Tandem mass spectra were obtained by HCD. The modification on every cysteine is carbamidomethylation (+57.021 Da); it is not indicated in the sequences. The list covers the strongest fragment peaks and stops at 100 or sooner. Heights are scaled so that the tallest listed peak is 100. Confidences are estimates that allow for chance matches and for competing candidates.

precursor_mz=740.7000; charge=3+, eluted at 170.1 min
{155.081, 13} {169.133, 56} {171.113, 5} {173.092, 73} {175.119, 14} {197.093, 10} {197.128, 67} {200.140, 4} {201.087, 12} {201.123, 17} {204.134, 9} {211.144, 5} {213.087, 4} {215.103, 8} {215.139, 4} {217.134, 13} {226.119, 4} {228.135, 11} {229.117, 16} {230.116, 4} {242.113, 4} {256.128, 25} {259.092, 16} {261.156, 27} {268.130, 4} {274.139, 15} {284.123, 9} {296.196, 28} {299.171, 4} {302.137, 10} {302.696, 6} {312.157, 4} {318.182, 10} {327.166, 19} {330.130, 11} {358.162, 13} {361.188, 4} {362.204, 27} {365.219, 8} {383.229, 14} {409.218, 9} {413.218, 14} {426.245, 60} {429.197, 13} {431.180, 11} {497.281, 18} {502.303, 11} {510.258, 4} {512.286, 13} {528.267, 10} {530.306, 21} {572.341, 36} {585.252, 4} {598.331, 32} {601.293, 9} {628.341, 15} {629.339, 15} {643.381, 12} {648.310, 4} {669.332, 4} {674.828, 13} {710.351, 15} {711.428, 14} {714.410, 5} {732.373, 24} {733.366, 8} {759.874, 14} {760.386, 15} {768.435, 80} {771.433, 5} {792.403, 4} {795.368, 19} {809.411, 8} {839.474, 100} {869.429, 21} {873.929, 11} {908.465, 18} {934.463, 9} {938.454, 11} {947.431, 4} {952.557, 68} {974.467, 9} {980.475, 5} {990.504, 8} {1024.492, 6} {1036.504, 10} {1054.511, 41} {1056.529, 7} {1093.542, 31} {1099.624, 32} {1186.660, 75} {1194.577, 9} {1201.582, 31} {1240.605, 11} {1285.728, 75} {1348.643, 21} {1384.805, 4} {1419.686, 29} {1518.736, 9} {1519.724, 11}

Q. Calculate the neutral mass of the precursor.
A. The calculation (m/z − 1.00728) × 3 returns 2219.078 Da.

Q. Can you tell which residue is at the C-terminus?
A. That is lysine (K).

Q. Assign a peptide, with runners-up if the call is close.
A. {"TATAEEVVAFFGQHCPITGGK": "99%"}

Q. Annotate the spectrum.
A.
173.092: b_2
1054.511: y_10
572.341: y_6
1201.582: y_11
1419.686: y_13
362.204: y_4
261.156: y_3
256.128: b_3-H2O
732.373: y_7
1348.643: y_12
869.429: y_8
327.166: b_4-H2O
710.351: y_13++
274.139: b_3
759.874: y_14++
358.162: int. EEV
674.828: y_12++
429.197: int. AEEV
155.081: b_2-H2O
873.929: y_16++
431.180: int. TAEE
938.454: y_17++
330.130: int. AEE
302.137: int. TAE
1036.504: y_10-H2O
318.182: int. VAF
601.293: y_11++
284.123: int. TAE-H2O
1518.736: y_14
204.134: y_2
809.411: y_15++
1024.492: y_19++
980.475: b_18++
585.252: b_6-H2O